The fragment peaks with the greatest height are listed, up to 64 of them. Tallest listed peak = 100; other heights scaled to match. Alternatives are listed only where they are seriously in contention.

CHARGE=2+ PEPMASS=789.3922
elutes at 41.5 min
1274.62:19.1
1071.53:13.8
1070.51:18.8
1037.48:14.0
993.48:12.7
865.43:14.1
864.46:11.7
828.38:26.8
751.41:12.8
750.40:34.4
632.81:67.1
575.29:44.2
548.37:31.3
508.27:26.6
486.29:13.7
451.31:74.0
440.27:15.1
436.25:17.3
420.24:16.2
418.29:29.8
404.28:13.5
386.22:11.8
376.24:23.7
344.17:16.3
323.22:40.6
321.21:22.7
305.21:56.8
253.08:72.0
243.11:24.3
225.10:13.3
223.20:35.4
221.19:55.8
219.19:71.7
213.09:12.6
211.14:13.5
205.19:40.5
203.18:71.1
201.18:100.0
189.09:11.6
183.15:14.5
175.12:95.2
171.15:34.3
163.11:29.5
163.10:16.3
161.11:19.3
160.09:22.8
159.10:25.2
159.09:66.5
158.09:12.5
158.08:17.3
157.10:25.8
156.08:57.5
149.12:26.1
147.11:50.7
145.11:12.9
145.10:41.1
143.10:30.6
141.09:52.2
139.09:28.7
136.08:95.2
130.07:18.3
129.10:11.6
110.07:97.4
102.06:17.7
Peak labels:
y1	175.12
y3	508.27
y5	750.40
y6	865.43
y7	993.48
y8^2	575.29
y9^2	632.81
b7	828.38
b9	1070.51
y1-NH3	158.09
y2-NH3	344.17
a2	171.15
immonium E	102.06
immonium W	159.09
Peptide candidates:
* VVDDRQDLEFWR (very high)
Theoretical neutral mass: 1576.7634 Da
Matched intensity: 23%
Bond coverage: 7 of 11
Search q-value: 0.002
Observed mass: 1576.770 Da
Order taken from the database: V1-D3, L8-E9, F10-W11

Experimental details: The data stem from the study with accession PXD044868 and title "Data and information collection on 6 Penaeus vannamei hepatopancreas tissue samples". The biological source of the sample is Penaeus vannamei. Sample conditions: material: hepatopancreas; treatment: white spot syndrome virus infection; time: 12 h post infection. Proteins were digested with trypsin. The peptides were measured on Q Exactive HF.